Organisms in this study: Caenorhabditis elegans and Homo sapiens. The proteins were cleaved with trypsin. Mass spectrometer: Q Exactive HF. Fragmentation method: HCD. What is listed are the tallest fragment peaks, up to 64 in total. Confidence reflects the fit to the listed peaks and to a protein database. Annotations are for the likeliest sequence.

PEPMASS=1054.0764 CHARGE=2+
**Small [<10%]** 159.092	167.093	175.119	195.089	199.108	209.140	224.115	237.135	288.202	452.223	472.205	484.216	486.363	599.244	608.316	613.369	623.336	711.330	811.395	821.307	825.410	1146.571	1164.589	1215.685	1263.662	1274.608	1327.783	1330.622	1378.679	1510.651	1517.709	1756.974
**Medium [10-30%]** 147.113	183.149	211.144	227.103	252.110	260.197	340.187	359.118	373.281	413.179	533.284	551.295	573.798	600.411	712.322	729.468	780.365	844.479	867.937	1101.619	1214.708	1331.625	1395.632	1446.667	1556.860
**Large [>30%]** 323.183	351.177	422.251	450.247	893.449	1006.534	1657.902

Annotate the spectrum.
b4 351.18, b5 450.25, a4 323.18, a5 422.25, b10 893.45, b11 1006.53, y16 1657.90, b9 780.37, y10 1101.62, y2 260.20, y1 147.11, b6 551.30, y15 1556.86, y3 373.28, y11 1214.71, y5 600.41, b6-H2O 533.28, GGH internal 252.11, DEN internal 359.12, y7 844.48, b18^2+ 867.94, b13-H2O^2+ 573.80, HV internal 237.14, DENL internal 472.21, y12 1327.78, b14-H2O^2+ 623.34, GH internal 195.09, y4 486.36, b7 608.32, GH-CO internal 167.09, y17 1756.97, b17^2+ 811.40, b14 1263.66, HV-CO internal 209.14

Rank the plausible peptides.
VGGHVTGGDIIGTVDENLLIK
Reliability: 99%
Alternatives: none in contention

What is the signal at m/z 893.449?
The peak at m/z 893.449 comes from b10, that is, the first 10 residues (VGGHVTGGDI), charge 1+.